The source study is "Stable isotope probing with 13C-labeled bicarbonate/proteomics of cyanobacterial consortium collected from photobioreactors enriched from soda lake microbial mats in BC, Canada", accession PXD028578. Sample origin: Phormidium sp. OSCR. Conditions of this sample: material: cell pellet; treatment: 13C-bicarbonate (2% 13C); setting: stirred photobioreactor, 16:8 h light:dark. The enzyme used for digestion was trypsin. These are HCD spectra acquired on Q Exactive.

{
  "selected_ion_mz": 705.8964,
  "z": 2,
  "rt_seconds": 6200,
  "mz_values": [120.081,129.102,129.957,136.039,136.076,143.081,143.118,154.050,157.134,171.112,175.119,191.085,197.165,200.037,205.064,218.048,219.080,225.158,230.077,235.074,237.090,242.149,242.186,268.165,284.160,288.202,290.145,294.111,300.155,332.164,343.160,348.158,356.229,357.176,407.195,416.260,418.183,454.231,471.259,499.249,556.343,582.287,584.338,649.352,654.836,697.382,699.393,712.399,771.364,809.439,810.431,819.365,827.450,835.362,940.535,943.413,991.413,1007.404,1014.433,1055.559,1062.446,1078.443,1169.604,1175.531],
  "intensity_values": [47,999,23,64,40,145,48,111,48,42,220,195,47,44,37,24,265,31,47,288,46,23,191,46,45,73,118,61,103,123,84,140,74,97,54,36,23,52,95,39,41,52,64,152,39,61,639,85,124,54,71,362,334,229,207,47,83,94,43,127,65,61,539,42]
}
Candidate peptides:
* LKNDIQPWQLR, confident
Mods: none
Chemical formula: C64H103N19O17
Calculated mass: 1409.7779 Da
Precursor error: +0.2 ppm
Explained intensity: 42%
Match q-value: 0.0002
Fragment annotation: 175.119 y1; 225.158 b2-NH3; 242.186 b2; 284.160 b5-NH3++; 288.202 y2; 343.160 int(NDI); 356.229 b3; 357.176 int(DIQ); 416.260 y3; 454.231 b4-NH3; 471.259 b4; 556.343 a5; 584.338 b5; 649.352 y10++; 697.382 prec-NH3++; 699.393 y5; 712.399 b6; 810.431 y6-NH3; 827.450 y6; 940.535 y7; 1055.559 y8; 1169.604 y9